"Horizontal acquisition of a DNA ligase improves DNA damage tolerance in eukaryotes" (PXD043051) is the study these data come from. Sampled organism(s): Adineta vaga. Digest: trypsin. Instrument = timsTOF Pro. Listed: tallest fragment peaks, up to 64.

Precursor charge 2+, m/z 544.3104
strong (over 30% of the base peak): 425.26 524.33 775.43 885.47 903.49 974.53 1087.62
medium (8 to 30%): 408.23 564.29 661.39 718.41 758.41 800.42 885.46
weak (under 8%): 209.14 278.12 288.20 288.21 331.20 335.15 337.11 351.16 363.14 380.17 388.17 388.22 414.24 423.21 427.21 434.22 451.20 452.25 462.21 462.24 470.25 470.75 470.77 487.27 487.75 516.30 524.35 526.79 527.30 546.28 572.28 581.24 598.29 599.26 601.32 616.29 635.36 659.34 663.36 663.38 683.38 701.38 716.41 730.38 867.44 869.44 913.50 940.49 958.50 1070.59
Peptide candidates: {"LAQGGHVHIR": "secure"}
Modified residues: none | Chemical formula: C47H78N18O12 | Calculated mass: 1086.6047 Da | Share of listed intensity explained: 67% | Backbone bonds with an ion: 9 of 9
Explained peaks: [(288.20, "y2"), (331.20, "y5²⁺"), (380.17, "internal QGGH"), (388.22, "y7²⁺"), (408.23, "y3-NH3"), (425.26, "y3"), (452.25, "y8²⁺"), (524.33, "y4"), (546.28, "b6-H2O"), (564.29, "b6"), (661.39, "y5"), (663.36, "b7"), (701.38, "y6-NH3"), (718.41, "y6"), (758.41, "y7-NH3"), (775.43, "y7"), (800.42, "b8"), (903.49, "y8"), (913.50, "b9"), (974.53, "y9"), (1087.62, "parent")]